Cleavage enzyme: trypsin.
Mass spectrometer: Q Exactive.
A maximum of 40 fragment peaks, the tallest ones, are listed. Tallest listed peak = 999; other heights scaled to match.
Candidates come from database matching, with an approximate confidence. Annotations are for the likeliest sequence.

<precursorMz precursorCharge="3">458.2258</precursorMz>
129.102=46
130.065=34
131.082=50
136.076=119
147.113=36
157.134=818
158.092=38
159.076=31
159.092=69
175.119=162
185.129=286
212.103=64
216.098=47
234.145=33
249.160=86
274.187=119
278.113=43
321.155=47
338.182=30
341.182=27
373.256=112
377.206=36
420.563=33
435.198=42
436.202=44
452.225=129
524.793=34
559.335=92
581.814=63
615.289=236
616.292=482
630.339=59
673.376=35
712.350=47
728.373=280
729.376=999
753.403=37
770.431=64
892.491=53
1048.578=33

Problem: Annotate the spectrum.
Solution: 175.12 y1, 452.23 prec-H2O 3+, 274.19 y2, 373.26 y3, 559.34 y4, 159.09 immonium W, 770.43 y6, 131.08 a2, 158.09 y1-NH3, 753.40 y6-NH3, 377.21 y6-NH3 2+, 673.38 y5, 159.08 b2

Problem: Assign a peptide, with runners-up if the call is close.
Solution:
1. GTSQNDPNWVVR - confident, 99%

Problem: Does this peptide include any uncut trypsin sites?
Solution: Zero missed sites.